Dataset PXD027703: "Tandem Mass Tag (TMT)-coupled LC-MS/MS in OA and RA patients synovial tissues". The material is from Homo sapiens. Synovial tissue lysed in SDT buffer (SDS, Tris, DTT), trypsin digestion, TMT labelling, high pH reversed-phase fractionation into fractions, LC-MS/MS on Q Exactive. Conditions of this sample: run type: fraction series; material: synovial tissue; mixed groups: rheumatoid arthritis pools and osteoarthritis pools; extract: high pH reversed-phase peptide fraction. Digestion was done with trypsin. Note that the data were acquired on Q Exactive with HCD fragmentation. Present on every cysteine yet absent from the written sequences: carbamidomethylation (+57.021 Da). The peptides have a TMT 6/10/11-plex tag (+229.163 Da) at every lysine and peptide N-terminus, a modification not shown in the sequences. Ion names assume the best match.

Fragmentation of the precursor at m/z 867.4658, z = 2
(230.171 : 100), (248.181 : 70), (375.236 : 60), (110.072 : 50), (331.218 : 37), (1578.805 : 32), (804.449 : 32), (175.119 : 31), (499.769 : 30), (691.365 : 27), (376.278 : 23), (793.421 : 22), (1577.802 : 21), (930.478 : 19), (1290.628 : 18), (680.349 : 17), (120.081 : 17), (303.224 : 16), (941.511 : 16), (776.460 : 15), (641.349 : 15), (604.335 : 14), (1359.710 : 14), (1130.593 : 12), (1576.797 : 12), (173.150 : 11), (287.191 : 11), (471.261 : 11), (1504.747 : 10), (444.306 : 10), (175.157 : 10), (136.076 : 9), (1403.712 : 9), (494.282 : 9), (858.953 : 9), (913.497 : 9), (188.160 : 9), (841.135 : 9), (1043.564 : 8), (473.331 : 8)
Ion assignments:
y1 175.119
y3 375.236
y7 793.421
y8 930.478
y9 1043.564
y10 1130.593
y11 1290.628
y12 1403.712
b1 331.218
b2 444.306
b3 604.335
b4 691.365
b5 804.449
b6 941.511
b6²⁺ 471.261
b7²⁺ 499.769
b10²⁺ 680.349
a1 303.224
a5 776.460
precursor-NH3²⁺ 858.953
Imm-H 110.072
Imm-F 120.081
whole tag 230.171
First choice: TLCSLHGVFDLSR [0.99]
Formula: C73[13C]4H125N20[15N]O22S; Calculated monoisotopic mass: 1732.9133 Da; Cleavages seen: 9 of 12; Protein's organism: Homo sapiens; Observed mass: 1732.917 Da; Order not shown by the fragments: V8-D10, L11-S12